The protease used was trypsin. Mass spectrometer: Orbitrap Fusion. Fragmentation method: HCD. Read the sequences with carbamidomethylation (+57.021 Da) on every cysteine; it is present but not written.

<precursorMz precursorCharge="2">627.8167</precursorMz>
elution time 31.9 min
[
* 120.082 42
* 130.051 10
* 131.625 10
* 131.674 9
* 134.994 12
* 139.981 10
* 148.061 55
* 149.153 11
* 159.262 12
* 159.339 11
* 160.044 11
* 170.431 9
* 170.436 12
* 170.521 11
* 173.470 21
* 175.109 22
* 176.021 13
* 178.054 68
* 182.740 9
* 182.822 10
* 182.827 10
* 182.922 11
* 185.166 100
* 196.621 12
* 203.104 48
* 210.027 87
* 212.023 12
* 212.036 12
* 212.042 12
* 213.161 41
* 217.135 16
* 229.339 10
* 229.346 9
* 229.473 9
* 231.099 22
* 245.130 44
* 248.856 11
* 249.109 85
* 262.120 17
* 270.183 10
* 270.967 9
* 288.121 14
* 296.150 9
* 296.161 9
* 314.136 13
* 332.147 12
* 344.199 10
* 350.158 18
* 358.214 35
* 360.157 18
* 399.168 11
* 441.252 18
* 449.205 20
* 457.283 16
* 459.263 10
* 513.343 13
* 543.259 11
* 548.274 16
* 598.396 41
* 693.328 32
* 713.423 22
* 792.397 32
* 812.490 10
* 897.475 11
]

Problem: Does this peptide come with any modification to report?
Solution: No, none to report.

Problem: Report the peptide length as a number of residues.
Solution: Number of residues: 11.

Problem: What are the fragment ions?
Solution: {"148.06": "y1", "249.11": "y2", "350.16": "y3", "213.16": "b2", "270.18": "b3", "548.27": "b5", "792.40": "b7", "130.05": "y1-H2O", "231.10": "y2-H2O", "332.15": "y3-H2O", "185.17": "a2", "358.21": "internal PFI", "360.16": "internal DPF", "449.21": "internal IGYD", "459.26": "internal PFIT", "120.08": "Imm-F"}

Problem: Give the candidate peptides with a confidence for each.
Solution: VIGYDPFITTE - very strong, 99%

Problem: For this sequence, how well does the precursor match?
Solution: Error +0.7 ppm vs. calculated m/z 627.8163.

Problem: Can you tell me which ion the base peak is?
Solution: m/z 185.166 is assigned as a2, that is, the first 2 residues (VI), charge 1+, minus CO.

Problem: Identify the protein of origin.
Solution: D-3-phosphoglycerate dehydrogenase (serA, Q1PZY1, Kuenenia stuttgartiensis), residues 174 to 184.